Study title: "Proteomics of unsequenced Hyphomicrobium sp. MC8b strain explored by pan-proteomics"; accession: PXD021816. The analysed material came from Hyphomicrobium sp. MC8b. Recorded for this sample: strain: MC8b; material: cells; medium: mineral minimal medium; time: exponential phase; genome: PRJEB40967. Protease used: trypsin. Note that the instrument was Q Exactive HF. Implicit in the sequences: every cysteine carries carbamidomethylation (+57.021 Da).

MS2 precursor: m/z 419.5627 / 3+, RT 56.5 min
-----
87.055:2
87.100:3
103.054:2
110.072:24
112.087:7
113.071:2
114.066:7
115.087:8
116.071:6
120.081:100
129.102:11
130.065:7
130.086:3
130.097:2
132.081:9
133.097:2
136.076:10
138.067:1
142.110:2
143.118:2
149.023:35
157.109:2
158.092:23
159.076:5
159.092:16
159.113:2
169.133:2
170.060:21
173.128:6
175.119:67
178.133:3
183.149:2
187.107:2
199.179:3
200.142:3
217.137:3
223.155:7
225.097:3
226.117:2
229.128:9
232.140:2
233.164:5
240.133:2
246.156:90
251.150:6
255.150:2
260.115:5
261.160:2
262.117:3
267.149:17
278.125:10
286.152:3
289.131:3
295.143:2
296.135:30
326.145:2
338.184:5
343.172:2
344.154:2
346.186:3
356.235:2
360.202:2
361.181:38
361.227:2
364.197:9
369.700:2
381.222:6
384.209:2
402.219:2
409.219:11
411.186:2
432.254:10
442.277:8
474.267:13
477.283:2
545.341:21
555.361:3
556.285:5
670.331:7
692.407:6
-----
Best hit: ASHIFNLLDAR
Assignment confidence: 99%
Competing matches: nothing close
PTMs: none
Molecular formula: C56H89N17O16
Precursor error: -0.8 ppm
Backbone bonds with an ion: 9 of 10
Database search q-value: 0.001
Observed mass: 1255.666 Da
Order not shown by the fragments: A1-S2
What each peak is:
m/z 87.055: immonium N
m/z 110.072: immonium H
m/z 112.087: immonium R-NH3
m/z 120.081: immonium F
m/z 157.109: y1-H2O+
m/z 158.092: y1-NH3+
m/z 159.076: b2+
m/z 175.119: y1+
m/z 223.155: internal HI-CO
m/z 225.097: internal SH
m/z 229.128: y2-NH3+
m/z 233.164: internal IF-CO
m/z 246.156: y2+
m/z 251.150: internal HI
m/z 261.160: internal IF
m/z 262.117: internal FN
m/z 278.125: b3-H2O+
m/z 296.135: b3+
m/z 338.184: internal SHI
m/z 343.172: y3-H2O+
m/z 344.154: y3-NH3+
m/z 361.181: y3+
m/z 381.222: a4+
m/z 409.219: b4+
m/z 474.267: y4+
m/z 556.285: b5+
m/z 670.331: b6+